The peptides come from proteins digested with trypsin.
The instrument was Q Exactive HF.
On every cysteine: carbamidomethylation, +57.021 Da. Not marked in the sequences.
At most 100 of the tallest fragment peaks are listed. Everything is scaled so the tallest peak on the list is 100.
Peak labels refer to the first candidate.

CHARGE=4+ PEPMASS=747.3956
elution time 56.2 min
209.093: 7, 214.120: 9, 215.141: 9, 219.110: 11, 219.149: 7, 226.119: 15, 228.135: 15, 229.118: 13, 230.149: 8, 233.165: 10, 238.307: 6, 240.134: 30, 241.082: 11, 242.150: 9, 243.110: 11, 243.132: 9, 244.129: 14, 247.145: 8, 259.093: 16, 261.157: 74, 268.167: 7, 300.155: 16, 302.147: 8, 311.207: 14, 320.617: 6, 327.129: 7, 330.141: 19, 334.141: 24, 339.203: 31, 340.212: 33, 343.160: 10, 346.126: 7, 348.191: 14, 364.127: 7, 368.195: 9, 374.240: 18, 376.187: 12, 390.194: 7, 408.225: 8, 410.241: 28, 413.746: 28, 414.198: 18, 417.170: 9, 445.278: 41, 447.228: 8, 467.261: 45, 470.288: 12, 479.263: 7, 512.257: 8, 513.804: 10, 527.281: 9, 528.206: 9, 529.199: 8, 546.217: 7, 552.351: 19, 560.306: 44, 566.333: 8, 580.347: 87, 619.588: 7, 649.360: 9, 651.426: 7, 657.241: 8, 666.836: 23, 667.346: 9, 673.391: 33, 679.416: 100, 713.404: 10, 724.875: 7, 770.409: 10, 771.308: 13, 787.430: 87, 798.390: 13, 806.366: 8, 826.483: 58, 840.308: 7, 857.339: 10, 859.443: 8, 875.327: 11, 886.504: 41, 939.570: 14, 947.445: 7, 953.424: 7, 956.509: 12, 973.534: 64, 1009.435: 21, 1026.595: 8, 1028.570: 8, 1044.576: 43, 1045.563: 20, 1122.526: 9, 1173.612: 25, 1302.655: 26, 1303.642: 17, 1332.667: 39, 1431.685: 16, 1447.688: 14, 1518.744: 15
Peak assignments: 261.157 (y2 +NK) | 374.240 (y3 +I) | 445.278 (y4 +A) | 560.306 (y5 +D) | 673.391 (y6 +L) | 787.430 (y7 +N) | 886.504 (y8 +V) | 973.534 (y9 +S) | 1044.576 (y10 +A) | 1173.612 (y11 +E) | 1302.655 (y12 +E) | 1431.685 (y13 +E) | 1518.744 (y14 +S) | 1026.595 (b11) | 244.129 (y2-17) | 770.409 (y7-17) | 956.509 (y9-17) | 649.360 (b8-18) | 228.135 (internal VAG) | 240.134 (internal PAA) | 242.150 (internal AAV) | 243.110 (internal GGQ) | 268.167 (internal VPA) | 300.155 (internal LDA) | 330.141 (internal SGGQ) | 339.203 (internal VPAA) | 343.160 (internal NLD) | 346.126 (internal SEE) | 348.191 (internal FLS) | 410.241 (internal PAAVA) | 414.198 (internal NLDA) | 467.261 (internal PAAVAG)
Suggested sequence: TVPAAVAGIVFLSGGQSEEEASVNLDAINK (prob. 90%)
PTMs: none
Monoisotopic mass: 2985.5295 Da
Mass error: +8.0 ppm
Cleavages seen: 14 of 29
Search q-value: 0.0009